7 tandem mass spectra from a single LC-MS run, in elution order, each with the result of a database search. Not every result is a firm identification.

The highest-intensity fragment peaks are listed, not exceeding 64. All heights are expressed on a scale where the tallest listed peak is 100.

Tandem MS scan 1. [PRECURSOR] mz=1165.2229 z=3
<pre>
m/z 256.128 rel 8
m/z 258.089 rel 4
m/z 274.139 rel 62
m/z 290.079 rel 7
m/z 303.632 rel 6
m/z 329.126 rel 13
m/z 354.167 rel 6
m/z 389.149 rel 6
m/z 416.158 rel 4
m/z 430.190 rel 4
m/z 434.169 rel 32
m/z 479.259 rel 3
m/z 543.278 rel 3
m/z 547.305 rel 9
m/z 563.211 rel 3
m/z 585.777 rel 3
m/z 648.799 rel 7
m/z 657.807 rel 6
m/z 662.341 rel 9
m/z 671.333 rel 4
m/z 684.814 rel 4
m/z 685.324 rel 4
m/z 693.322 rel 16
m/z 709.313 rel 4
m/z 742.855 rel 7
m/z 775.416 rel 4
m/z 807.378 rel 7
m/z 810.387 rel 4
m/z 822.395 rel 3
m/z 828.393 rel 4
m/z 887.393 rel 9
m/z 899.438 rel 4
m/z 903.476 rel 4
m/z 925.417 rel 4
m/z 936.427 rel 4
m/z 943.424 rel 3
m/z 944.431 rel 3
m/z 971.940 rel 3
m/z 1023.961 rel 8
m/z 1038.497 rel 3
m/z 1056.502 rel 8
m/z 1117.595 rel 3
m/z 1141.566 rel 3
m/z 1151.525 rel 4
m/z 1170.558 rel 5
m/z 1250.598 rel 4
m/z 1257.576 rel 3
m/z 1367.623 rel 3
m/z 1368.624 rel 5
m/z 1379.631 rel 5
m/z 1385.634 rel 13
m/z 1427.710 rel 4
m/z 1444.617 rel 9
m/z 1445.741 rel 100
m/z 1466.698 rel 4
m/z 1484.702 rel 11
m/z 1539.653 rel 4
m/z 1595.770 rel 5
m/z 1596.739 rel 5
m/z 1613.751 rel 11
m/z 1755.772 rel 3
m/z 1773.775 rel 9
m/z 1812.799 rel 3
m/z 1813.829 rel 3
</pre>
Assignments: nothing assigned
Best candidate: no peptide assigned
Precursor neutral mass: 3492.647 Da

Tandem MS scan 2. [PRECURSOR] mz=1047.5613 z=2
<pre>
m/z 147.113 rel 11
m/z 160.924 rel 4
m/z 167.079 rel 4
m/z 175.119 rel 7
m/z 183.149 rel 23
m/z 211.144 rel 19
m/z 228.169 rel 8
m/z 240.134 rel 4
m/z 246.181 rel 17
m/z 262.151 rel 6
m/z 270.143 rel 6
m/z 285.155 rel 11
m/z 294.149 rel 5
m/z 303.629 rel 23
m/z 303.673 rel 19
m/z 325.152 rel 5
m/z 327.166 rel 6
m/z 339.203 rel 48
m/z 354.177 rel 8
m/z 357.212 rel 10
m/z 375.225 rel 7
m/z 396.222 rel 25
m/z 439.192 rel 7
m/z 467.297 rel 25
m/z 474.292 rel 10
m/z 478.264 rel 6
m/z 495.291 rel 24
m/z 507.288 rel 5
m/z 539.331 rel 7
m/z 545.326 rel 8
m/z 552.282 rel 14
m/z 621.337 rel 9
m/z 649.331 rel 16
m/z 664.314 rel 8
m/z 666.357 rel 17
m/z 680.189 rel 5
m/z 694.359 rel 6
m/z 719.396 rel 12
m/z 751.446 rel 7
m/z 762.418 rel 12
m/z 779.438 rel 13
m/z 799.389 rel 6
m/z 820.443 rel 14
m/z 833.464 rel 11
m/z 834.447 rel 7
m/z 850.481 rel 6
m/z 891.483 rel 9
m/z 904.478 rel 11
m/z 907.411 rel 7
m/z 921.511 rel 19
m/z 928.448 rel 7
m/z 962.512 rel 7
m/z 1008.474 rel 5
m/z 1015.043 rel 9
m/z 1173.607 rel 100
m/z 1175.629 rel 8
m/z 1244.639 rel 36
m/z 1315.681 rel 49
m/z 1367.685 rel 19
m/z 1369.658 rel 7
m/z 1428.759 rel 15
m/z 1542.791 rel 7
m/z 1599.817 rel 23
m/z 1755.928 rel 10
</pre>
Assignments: {"y1+": 147.11, "y2+": 246.18, "y3+": 375.23, "y4+": 474.29, "y5+": 545.33, "y7+": 719.40, "y8+": 820.44, "y9+": 891.48, "y10+": 962.51, "y12+": 1173.61, "y13+": 1244.64, "y14+": 1315.68, "y15+": 1428.76, "y16+": 1542.79, "y17+": 1599.82, "y19+": 1755.93, "b2+": 211.14, "b3+": 339.20, "b4+": 396.22, "b5+": 495.29, "b7+": 666.36, "b8+": 779.44, "b9+": 850.48, "b10+": 921.51, "y2-H2O+": 228.17, "y3-H2O+": 357.21, "b5-NH3+": 478.26, "b7-NH3+": 649.33, "b8-NH3+": 762.42, "b9-NH3+": 833.46, "b10-NH3+": 904.48, "a2+": 183.15, "a5+": 467.30, "a8+": 751.45, "internal AAP": 240.13, "internal QGV": 285.16, "internal AAPN": 354.18}
Best candidate: PLQGVGNLAAPNAATSSAVEVK
How sure: 99%
Also possible: none found
Precursor mass error: -1.7 ppm | Bond coverage: 18 of 21 | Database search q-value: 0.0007 | Precursor neutral mass: 2093.108 Da

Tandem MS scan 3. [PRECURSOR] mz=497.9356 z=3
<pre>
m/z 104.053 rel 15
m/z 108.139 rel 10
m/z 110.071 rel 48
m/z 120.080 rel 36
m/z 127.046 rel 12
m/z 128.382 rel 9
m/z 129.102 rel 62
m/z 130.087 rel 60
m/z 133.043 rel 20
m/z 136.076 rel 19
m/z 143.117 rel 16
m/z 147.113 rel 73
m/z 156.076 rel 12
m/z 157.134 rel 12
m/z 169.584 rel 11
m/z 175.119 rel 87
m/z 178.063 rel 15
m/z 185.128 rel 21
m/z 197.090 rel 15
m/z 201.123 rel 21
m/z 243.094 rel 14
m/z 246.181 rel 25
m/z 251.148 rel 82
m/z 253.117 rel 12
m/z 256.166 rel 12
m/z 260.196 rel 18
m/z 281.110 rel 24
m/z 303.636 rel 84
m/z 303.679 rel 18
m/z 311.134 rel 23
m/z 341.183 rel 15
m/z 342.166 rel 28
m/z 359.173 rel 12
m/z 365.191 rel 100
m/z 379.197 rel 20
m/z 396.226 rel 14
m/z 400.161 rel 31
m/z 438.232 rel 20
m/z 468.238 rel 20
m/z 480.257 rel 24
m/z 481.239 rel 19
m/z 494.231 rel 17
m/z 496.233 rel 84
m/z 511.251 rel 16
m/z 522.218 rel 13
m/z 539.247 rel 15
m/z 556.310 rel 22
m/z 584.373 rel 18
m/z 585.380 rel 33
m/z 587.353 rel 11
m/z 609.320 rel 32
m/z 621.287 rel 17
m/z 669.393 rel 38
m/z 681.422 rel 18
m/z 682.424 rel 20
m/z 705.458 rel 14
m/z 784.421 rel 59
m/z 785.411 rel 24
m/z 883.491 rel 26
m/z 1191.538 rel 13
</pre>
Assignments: {"y1+": 147.11, "y2+": 246.18, "y5+": 556.31, "y6+": 669.39, "y7+": 784.42, "y8+": 883.49, "b2+": 251.15, "b3+": 365.19, "b4+": 496.23, "b5+": 609.32, "y1-H2O+": 129.10, "y1-NH3+": 130.09, "a4+": 468.24, "internal D[Dehydrated]NV": 311.13, "internal NMI": 359.17, "M immonium": 104.05, "H immonium": 110.07}
Best candidate: LHNMIVDLD[Dehydrated]NVVK
How sure: 85%
Also possible: none found
Precursor mass error: -4.4 ppm | Bond coverage: 9 of 12 | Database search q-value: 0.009 | Precursor neutral mass: 1490.785 Da

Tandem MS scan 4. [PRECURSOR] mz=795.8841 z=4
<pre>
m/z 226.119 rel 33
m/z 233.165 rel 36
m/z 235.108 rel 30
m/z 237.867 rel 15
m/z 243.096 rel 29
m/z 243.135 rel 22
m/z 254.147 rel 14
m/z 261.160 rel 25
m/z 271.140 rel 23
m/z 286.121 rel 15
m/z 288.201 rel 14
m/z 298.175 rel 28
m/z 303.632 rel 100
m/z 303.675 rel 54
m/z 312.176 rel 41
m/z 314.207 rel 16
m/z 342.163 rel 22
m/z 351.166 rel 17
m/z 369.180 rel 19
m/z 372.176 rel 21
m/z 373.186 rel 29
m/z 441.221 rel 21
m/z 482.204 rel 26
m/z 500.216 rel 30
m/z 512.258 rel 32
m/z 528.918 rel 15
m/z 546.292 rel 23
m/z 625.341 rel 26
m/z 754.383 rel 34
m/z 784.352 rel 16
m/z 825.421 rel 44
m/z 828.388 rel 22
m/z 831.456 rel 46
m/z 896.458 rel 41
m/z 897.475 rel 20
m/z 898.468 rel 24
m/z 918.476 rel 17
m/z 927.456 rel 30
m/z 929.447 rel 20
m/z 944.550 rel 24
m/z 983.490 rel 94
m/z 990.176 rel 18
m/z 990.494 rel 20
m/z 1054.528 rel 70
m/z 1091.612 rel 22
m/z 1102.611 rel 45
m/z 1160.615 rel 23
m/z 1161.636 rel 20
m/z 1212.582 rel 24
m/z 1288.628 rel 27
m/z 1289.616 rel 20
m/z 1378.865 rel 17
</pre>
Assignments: {"y2+": 312.18, "y3+": 441.22, "y4+": 512.26, "y5+": 625.34, "y6+": 754.38, "y7+": 825.42, "y8+": 896.46, "y9+": 983.49, "y10+": 1054.53, "y12+": 1288.63, "y26+++": 927.46, "b3+": 271.14, "y6-NH3++": 369.18, "internal LSI": 314.21, "internal RDT": 373.19}
Best candidate: GNVEDFGLRDTLSIASTDSFASAAELAEHR via the M+1 peak
How sure: 90%
Also possible: none found
Bond coverage: 12 of 29 | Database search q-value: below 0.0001 | Precursor neutral mass: 3179.507 Da (M+1 peak)

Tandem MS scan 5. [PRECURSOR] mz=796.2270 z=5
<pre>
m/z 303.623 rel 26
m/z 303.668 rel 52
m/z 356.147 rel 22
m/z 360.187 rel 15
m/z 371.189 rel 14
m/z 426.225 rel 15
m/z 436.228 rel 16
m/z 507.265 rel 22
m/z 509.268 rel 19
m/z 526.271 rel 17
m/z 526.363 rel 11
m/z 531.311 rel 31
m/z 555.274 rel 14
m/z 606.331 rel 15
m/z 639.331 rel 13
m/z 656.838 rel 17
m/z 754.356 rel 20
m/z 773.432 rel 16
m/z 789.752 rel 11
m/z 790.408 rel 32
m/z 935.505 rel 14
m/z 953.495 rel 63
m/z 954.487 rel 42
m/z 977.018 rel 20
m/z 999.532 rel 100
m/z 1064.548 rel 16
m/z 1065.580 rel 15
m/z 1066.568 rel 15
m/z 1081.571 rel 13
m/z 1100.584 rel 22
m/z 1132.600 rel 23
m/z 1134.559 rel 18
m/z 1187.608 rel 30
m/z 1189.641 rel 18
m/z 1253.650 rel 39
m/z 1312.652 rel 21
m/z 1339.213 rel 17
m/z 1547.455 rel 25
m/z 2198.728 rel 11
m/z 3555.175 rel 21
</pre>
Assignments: {"y5+": 531.31, "y7+": 773.43, "y9+": 999.53, "y10+": 1100.58, "y11+": 1187.61, "b8+": 954.49, "b9++": 526.27, "b16++": 977.02, "b19++": 1132.60, "b20++": 1189.64, "b23++": 1339.21, "internal PEE": 356.15, "internal PTLNE": 555.27, "internal PEELGL": 639.33}
Best candidate: AGPHK[Carboxymethyl]EIYPYVIQELRPTLNELGISTPEELGLDKV
How sure: 30%
Also possible: none found
Precursor neutral mass: 3976.099 Da

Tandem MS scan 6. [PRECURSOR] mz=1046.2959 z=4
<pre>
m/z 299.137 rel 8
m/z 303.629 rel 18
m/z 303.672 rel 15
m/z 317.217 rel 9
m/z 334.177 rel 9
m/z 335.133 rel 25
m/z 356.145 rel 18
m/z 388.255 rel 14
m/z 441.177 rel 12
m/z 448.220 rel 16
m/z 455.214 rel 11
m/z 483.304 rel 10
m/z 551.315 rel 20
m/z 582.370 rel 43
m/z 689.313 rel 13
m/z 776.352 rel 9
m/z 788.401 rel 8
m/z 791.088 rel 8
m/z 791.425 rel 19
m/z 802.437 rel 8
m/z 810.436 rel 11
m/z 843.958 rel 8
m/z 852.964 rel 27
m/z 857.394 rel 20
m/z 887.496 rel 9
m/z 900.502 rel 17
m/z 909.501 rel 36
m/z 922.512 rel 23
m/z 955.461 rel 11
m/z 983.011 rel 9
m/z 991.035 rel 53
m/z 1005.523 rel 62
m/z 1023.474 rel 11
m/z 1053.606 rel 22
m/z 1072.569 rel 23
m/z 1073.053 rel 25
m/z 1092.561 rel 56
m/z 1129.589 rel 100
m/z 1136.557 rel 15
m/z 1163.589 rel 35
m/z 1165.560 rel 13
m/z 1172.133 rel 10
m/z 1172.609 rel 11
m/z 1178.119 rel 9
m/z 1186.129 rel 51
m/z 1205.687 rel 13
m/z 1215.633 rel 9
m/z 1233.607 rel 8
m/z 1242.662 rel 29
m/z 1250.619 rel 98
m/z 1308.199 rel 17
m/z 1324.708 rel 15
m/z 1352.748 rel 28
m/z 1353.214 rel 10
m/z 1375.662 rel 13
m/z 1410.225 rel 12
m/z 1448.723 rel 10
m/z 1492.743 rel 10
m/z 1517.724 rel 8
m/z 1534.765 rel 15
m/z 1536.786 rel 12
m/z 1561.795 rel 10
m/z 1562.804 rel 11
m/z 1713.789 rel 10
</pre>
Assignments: {"y3+": 317.22, "y4+": 388.26, "y5+": 551.32, "y9+": 1005.52, "y10+": 1092.56, "y11+": 1163.59, "y12+": 1250.62, "y15+": 1534.77, "y33+++": 1233.61, "b5+": 483.30, "b6+": 582.37, "b9+": 922.51, "b12+": 1205.69, "b13+": 1352.75, "b15++": 802.44, "b16++": 852.96, "b17++": 909.50, "b18++": 991.04, "b19++": 1072.57, "b20++": 1129.59, "b21++": 1186.13, "b21+++": 791.09, "b22++": 1242.66, "y15-NH3+": 1517.72, "b16-H2O++": 843.96, "b17-H2O++": 900.50, "b28-NH3++": 1536.79, "internal LYG": 334.18, "internal YGN": 335.13, "internal PEE": 356.15, "internal YYN": 441.18, "internal LYGN": 448.22, "internal PEEV": 455.21, "internal PEEVYA": 689.31, "b21+++ M+1": 791.43}
Best candidate: RAVGVVPQDAVLFHNTIYYNLLYGNISASPEEVYAVAK via the M+1 peak
How sure: 95%
Also possible: none found
Bond coverage: 21 of 37 | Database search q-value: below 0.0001 | Precursor neutral mass: 4181.154 Da (M+1 peak)

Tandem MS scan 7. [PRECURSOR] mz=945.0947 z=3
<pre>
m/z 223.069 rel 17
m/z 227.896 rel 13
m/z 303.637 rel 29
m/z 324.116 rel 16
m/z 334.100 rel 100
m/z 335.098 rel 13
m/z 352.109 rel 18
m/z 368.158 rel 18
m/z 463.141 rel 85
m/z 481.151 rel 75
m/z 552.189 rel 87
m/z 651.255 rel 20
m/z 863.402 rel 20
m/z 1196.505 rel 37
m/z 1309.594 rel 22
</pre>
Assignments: nothing assigned
Best candidate: unidentified
Precursor neutral mass: 2832.262 Da

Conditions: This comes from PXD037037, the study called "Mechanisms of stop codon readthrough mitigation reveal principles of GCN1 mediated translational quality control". Organisms in this study: Caenorhabditis elegans and Homo sapiens. Digestion of the proteins employed trypsin. The instrument in this experiment was Q Exactive HF; ions were fragmented by HCD.